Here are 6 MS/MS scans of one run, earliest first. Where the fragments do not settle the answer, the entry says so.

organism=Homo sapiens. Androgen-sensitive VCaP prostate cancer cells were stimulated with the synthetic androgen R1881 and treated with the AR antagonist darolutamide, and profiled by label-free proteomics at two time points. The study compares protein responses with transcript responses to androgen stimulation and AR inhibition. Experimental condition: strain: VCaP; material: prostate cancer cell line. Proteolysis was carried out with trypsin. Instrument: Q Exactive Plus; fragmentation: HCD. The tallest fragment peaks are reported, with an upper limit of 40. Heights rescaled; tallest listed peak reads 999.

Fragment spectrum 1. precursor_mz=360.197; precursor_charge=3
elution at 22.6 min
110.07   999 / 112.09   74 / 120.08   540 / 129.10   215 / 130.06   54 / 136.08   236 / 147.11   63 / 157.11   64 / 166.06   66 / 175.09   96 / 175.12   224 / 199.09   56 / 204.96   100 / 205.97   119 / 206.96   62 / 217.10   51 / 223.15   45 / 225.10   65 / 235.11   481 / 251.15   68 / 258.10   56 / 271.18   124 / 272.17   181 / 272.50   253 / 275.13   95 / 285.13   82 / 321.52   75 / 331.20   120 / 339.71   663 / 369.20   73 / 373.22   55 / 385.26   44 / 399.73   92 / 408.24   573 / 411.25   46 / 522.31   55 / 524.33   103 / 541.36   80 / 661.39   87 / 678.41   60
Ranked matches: {"DFHHLRPR with an M+1 precursor": "99%"}
Labelled peaks: 175.12 = y1, 272.17 = y2, 541.36 = y4, 271.18 = y4²⁺, 678.41 = y5, 339.71 = y5²⁺, 408.24 = y6²⁺, 272.50 = y6³⁺, 321.52 = y7³⁺, 157.11 = y1-H2O, 411.25 = y3-NH3, 524.33 = y4-NH3, 661.39 = y5-NH3, 331.20 = y5-NH3²⁺, 399.73 = y6-NH3²⁺, 235.11 = a2, 223.15 = internal HL-CO, 251.15 = internal HL, 275.13 = internal HH, 285.13 = internal FH, 110.07 = immonium H, 112.09 = immonium R-NH3, 120.08 = immonium F

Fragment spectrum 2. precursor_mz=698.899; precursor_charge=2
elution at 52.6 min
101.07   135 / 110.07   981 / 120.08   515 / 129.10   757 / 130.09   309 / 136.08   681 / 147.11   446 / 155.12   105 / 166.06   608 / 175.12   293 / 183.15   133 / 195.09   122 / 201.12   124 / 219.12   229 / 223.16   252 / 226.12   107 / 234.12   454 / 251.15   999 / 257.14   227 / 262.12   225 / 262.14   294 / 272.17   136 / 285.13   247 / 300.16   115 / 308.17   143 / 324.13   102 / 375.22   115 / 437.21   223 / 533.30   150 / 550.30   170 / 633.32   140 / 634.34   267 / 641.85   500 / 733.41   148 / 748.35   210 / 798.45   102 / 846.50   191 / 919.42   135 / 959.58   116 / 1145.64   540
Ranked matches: {"IHGEILVTSAIDK with an M+1 precursor": "99%"}
Labelled peaks: 147.11 = y1, 262.14 = y2, 375.22 = y3, 533.30 = y5, 634.34 = y6, 733.41 = y7, 846.50 = y8, 959.58 = y9, 1145.64 = y11, 641.85 = y12²⁺, 251.15 = b2, 308.17 = b3, 437.21 = b4, 550.30 = b5, 129.10 = y1-H2O, 130.09 = y1-NH3, 223.16 = a2, 195.09 = internal HG, 201.12 = internal VT, 300.16 = internal GEI, 324.13 = internal HGE, 110.07 = immonium H

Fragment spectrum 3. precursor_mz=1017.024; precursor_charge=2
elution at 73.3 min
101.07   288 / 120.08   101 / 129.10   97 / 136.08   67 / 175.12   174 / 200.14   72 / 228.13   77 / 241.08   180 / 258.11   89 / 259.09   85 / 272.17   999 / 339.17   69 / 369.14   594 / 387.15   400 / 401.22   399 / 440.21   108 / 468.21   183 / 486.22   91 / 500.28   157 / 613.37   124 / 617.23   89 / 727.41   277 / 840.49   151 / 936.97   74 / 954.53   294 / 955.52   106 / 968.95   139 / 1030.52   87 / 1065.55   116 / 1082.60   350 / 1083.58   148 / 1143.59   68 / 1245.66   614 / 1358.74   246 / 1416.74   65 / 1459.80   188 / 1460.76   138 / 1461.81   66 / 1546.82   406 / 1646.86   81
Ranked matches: {"EEQVSTLYQNINLVEPR with an M+1 precursor": "99%"}
Labelled peaks: 175.12 = y1, 272.17 = y2, 401.22 = y3, 500.28 = y4, 613.37 = y5, 727.41 = y6, 840.49 = y7, 954.53 = y8, 1082.60 = y9, 1245.66 = y10, 1358.74 = y11, 1459.80 = y12, 1546.82 = y13, 259.09 = b2, 387.15 = b3, 486.22 = b4, 241.08 = b2-H2O, 369.14 = b3-H2O, 468.21 = b4-H2O, 200.14 = internal QV-CO, 228.13 = internal QV, 258.11 = internal EQ, 101.07 = immonium Q, 136.08 = immonium Y

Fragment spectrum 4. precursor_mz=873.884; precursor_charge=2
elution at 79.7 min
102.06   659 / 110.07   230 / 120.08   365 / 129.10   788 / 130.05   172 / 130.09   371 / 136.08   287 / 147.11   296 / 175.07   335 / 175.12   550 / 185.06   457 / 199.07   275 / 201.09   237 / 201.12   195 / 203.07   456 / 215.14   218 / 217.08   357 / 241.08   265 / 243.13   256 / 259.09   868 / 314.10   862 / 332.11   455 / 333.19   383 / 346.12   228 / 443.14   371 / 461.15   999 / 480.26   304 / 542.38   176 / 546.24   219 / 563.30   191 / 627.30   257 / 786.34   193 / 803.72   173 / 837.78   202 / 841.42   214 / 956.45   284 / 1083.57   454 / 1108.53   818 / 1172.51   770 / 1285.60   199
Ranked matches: {"DSEEISEDTLM(+15.99)FWK with an M+1 precursor": "99%"}
Labelled peaks: 147.11 = y1, 333.19 = y2, 480.26 = y3, 627.30 = y4, 841.42 = y6, 956.45 = y7, 1172.51 = y9, 1285.60 = y10, 203.07 = b2, 332.11 = b3, 461.15 = b4, 129.10 = y1-H2O, 130.09 = y1-NH3, 563.30 = y4-CH4SO, 1108.53 = y9-CH4SO, 185.06 = b2-H2O, 314.10 = b3-H2O, 443.14 = b4-H2O, 175.07 = a2, 199.07 = internal SE-H2O, 201.12 = internal IS, 215.14 = internal TL, 217.08 = internal SE, 241.08 = internal EE-H2O, 243.13 = internal EI, 259.09 = internal EE, 346.12 = internal SEE, 102.06 = immonium E, 120.08 = immonium F

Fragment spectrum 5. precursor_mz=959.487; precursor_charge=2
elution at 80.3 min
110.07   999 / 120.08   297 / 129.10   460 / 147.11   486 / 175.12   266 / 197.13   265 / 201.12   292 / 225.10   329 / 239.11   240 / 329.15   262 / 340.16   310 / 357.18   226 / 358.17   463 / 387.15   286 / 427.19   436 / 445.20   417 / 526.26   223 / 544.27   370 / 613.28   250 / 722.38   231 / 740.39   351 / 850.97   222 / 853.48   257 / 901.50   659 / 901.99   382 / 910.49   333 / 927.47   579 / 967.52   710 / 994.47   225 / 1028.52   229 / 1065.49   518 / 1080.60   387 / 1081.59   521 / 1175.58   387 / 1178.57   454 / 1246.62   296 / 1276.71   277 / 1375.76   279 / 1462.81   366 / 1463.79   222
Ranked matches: {"S(+79.97)RLSAIEIDIPVVSHTT": "40%", "SRLS(+79.97)AIEIDIPVVSHTT": "40%"}
These differ only in where the modification sits.
Labelled peaks (top candidate): 358.17 = y3, 445.20 = y4, 544.27 = y5, 740.39 = y7, 853.48 = y8, 1081.59 = y10, 1065.49 = b9, 1178.57 = b10, 340.16 = y3-H2O, 427.19 = y4-H2O, 526.26 = y5-H2O, 722.38 = y7-H2O, 1463.79 = y14-H2O, 967.52 = b9-H3PO4, 1080.60 = b10-H3PO4, 1276.71 = b12-H3PO4, 1462.81 = b14-H3PO4, 850.97 = b16-H3PO4²⁺, 910.49 = prec-H3PO4²⁺, 197.13 = internal PV, 201.12 = internal LS, 225.10 = internal SH, 239.11 = internal HT, 110.07 = immonium H

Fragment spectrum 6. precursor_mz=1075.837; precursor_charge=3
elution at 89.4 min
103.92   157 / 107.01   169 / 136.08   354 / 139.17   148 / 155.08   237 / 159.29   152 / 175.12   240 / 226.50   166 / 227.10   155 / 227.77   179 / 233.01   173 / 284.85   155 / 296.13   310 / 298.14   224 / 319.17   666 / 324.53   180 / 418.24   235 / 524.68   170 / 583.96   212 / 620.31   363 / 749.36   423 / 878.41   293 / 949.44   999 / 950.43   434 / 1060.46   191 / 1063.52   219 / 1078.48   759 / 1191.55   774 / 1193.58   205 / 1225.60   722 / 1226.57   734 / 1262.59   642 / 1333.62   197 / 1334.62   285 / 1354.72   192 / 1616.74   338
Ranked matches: {"KSDLFQDDLYPDTAGPEAALEAEEW(+15.99)VSGR": "40%"}
Labelled peaks: 175.12 = y1, 319.17 = y3, 418.24 = y4, 620.31 = y5, 749.36 = y6, 878.41 = y7, 1078.48 = y9, 1191.55 = y10, 1262.59 = y11, 1333.62 = y12, 1616.74 = y15, 949.44 = b8, 1225.60 = b10, 1060.46 = y9-H2O, 155.08 = internal GP, 227.10 = internal PE, 298.14 = internal PEA, 136.08 = immonium Y, 1334.62 = y12 iso1